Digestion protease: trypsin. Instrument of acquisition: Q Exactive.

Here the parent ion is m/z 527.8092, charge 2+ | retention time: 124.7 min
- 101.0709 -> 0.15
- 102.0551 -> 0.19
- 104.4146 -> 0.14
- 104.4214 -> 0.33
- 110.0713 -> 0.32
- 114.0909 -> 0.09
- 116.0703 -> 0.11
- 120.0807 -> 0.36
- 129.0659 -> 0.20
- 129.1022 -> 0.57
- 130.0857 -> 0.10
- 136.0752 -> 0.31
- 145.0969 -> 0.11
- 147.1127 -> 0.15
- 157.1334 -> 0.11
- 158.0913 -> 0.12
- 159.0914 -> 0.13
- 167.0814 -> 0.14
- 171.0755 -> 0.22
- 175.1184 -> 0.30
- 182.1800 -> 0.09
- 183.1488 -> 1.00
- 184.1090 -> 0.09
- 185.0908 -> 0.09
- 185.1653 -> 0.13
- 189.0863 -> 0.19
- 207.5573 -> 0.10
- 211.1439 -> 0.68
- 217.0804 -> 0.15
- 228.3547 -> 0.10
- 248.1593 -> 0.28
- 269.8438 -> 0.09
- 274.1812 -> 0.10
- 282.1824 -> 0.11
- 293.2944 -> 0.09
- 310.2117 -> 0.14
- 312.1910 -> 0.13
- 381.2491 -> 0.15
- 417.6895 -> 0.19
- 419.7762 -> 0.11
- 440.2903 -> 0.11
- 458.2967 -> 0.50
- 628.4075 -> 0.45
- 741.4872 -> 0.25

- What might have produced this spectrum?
  TDPLVAPLTK
Posterior probability: 99%
Close rivals: none in contention

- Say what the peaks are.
  y1 (147.11) | y2 (248.16) | y4 (458.30) | y6 (628.41) | y7 (741.49) | y8²⁺ (419.78) | b2 (217.08) | y1-H2O (129.10) | y1-NH3 (130.09) | y4-H2O (440.29) | a2 (189.09) | int APL (282.18) | int PLV (310.21) | int PLT (312.19) | int PLVA (381.25)

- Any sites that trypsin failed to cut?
  It has none.

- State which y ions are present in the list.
  y1, y2, y4, y6, y7 and y8.